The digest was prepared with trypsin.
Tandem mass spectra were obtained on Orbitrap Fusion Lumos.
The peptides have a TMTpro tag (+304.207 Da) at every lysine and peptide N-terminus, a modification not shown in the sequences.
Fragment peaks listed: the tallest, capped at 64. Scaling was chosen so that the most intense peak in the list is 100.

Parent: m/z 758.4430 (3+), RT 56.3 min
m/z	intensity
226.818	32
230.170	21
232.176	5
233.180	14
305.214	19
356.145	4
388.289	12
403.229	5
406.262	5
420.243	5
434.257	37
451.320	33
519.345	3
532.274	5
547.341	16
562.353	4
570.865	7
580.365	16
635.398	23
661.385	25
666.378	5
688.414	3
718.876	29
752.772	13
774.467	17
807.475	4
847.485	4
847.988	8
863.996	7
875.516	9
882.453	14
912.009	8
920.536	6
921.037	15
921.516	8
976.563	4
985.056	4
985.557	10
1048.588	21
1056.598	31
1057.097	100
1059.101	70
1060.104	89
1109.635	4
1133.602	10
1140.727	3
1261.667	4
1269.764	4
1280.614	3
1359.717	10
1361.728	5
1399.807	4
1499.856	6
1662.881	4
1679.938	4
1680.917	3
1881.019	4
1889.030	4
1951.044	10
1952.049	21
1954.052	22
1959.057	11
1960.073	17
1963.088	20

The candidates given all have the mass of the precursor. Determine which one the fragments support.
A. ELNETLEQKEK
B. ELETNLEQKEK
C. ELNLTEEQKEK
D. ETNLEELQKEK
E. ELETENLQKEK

ELNLTEEQKEK (C). Looking at matched b and y ions, we get 15 for A, 14 for B, 17 for C, 10 for D and 12 for E.

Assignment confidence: 99%
Fragment matches: 434.257 b1, 451.320 y1, 661.385 b3, 305.214 whole tag, 774.467 b4, 580.365 y2, 547.341 b2, 752.772 parent-NH3 3+, 1133.602 b7, 875.516 b5, 847.988 b9 2+ isotope, 912.009 b10 2+, 570.865 y4 2+, 863.996 y9 2+, 920.536 y10 2+, 1499.856 y7, 406.262 a1, 1269.764 y5, 847.485 b9 2+, 1261.667 b8, 562.353 y2-H2O, 519.345 a2, 1140.727 y4